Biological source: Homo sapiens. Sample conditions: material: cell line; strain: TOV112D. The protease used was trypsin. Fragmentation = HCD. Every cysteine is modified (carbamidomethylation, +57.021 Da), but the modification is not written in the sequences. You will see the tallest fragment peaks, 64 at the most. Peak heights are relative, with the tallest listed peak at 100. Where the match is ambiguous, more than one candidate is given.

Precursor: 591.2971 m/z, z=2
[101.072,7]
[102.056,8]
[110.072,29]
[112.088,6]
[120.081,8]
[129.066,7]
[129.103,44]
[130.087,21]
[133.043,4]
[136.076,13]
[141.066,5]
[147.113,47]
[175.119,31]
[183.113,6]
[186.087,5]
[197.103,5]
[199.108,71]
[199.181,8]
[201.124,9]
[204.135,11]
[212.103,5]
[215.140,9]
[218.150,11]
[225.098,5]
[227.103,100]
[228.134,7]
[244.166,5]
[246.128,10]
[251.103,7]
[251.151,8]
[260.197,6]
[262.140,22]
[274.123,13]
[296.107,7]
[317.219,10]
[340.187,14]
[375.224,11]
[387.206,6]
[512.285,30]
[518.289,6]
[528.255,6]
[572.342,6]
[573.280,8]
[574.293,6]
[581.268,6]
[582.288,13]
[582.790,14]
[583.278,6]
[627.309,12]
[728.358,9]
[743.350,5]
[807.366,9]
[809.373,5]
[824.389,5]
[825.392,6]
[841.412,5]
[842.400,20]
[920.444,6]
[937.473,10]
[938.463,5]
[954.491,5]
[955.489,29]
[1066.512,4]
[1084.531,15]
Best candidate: PEINTN[Deamidated]HLDK 99%
Mods: deamidation on N6
Elemental formula: C50H80N14O19
Backbone bonds with an ion: 9 of 9
Organism: Homo sapiens
Observed mass: 1180.580 Da
Order not shown by the fragments: none
Fragment annotation:
[101.072,7] "?"
[102.056,8] "immonium E"
[110.072,29] "immonium H"
[112.088,6] "?"
[120.081,8] "?"
[129.066,7] "?"
[129.103,44] "y1-H2O"
[130.087,21] "y1-NH3"
[133.043,4] "?"
[136.076,13] "?"
[141.066,5] "?"
[147.113,47] "y1"
[175.119,31] "?"
[183.113,6] "?"
[186.087,5] "?"
[197.103,5] "?"
[199.108,71] "a2"
[199.181,8] "?"
[201.124,9] "?"
[204.135,11] "?"
[212.103,5] "?"
[215.140,9] "?"
[218.150,11] "?"
[225.098,5] "?"
[227.103,100] "b2"
[228.134,7] "internal IN"
[244.166,5] "?"
[246.128,10] "?"
[251.103,7] "?"
[251.151,8] "internal HL"
[260.197,6] "?"
[262.140,22] "y2"
[274.123,13] "?"
[296.107,7] "?"
[317.219,10] "?"
[340.187,14] "b3"
[375.224,11] "y3"
[387.206,6] "?"
[512.285,30] "y4"
[518.289,6] "?"
[528.255,6] "?"
[572.342,6] "?"
[573.280,8] "?"
[574.293,6] "?"
[581.268,6] "?"
[582.288,13] "precursor-H2O²⁺"
[582.790,14] "precursor-H2O²⁺ M+1"
[583.278,6] "?"
[627.309,12] "y5"
[728.358,9] "y6"
[743.350,5] "?"
[807.366,9] "b7"
[809.373,5] "?"
[824.389,5] "y7-H2O"
[825.392,6] "?"
[841.412,5] "?"
[842.400,20] "y7"
[920.444,6] "b8"
[937.473,10] "y8-H2O"
[938.463,5] "y8-NH3"
[954.491,5] "?"
[955.489,29] "y8"
[1066.512,4] "y9-H2O"
[1084.531,15] "y9"